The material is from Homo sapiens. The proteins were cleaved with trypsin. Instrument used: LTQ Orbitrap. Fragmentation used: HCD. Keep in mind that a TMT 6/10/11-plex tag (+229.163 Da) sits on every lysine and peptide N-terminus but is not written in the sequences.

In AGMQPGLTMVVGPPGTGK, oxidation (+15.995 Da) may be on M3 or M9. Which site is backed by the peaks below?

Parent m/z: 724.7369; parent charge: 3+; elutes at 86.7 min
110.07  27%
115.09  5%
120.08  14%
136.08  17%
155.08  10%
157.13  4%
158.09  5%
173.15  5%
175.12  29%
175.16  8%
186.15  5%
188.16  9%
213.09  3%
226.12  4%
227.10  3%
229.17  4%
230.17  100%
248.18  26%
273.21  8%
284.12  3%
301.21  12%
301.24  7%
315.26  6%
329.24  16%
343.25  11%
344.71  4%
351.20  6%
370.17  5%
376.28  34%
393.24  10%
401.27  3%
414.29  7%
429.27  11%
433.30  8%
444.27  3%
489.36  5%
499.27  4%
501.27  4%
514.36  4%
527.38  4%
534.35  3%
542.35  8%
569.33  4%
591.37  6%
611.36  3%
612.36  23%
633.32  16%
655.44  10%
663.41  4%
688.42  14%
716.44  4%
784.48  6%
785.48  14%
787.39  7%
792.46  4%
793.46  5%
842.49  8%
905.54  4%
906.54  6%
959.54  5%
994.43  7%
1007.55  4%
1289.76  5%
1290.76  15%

The ion evidence from b4 at 633.32 and b6 at 787.39 matches a modified M3 and not a modification on M9. The modification sits at M3, so the peptide is AGM[+15.9949]QPGLTMVVGPPGTGK.

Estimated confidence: near certain
Peaks accounted for:
y1: 376.28
y2: 433.30
y3: 534.35
y4: 591.37
y5: 688.42
y5²⁺: 344.71
y6: 785.48
y6²⁺: 393.24
y7: 842.49
b1: 301.21
b4: 633.32
b6: 787.39
a1: 273.21
VGPP internal: 351.20
whole tag: 230.17